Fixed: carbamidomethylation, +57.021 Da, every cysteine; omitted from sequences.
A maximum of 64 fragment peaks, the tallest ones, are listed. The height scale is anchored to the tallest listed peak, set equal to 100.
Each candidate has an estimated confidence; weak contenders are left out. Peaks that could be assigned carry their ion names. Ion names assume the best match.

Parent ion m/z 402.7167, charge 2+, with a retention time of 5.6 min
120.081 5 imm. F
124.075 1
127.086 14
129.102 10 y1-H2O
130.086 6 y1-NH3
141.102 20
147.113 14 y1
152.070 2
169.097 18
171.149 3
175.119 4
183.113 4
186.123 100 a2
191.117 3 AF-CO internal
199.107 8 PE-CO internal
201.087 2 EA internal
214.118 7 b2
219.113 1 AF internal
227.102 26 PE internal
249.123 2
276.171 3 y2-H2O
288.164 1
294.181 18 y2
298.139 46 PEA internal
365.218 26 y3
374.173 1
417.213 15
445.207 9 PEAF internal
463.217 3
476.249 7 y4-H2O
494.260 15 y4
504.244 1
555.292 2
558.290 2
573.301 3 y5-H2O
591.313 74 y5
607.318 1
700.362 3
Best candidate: NVPEAFK
Match probability: 0.99
Modifications: none; Chemical formula: C37H57N9O11; Mass error: +1.4 ppm; Cleavages seen: 5 of 6; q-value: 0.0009; Observed mass: 803.419 Da; Order not fixed by the main ion series: N1-V2

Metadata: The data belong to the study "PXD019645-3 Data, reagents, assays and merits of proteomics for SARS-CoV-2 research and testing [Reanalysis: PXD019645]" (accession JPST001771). The sample: material: cells. Digestion protease: trypsin. Source instrument: Orbitrap Fusion Lumos.